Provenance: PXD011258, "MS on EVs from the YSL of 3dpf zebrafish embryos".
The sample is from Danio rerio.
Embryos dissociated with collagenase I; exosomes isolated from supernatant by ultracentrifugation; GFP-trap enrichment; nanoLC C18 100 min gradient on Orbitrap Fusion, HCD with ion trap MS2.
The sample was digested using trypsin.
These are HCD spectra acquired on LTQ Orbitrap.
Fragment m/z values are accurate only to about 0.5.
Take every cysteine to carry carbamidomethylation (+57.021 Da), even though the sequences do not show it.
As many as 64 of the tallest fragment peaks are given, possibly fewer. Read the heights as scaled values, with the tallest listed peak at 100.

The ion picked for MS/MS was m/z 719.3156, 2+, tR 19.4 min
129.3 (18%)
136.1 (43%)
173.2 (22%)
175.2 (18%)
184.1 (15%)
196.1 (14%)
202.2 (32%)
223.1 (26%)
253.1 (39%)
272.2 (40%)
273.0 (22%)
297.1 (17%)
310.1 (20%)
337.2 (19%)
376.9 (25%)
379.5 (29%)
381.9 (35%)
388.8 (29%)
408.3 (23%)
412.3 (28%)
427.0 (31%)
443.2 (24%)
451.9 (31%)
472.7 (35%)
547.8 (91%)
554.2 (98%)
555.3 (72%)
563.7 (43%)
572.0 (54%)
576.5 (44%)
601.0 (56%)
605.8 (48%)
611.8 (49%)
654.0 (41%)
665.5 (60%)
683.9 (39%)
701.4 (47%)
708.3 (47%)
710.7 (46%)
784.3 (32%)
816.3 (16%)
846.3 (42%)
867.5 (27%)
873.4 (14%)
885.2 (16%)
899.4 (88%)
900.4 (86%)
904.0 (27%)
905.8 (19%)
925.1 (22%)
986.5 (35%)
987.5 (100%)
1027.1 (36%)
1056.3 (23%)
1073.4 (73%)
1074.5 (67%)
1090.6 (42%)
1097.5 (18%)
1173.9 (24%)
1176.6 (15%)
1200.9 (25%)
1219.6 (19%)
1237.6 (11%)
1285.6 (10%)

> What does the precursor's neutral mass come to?
1436.617 Da = 2 × (m/z − 1.00728).

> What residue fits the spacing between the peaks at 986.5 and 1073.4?
A gap of 86.9 fits serine (S), residue mass 87.0.

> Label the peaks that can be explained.
Imm-Y = 136.1, y(1) = 175.2, b(2)-H2O = 184.1, b(2) = 202.2, y(2) = 272.2, a(3) = 337.2, b(4) = 451.9, y(5) = 554.2, prec-H2O²⁺ = 710.7, y(7) = 784.3, y(8) = 899.4, y(9) = 986.5, y(10) = 1073.4

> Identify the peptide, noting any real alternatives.
NSYSSDETPGQPR
Estimated confidence: 99%
Lower-ranked matches: none close

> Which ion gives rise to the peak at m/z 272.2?
m/z 272.2 is assigned as y(2), that is, the last 2 residues (PR), charge 1+.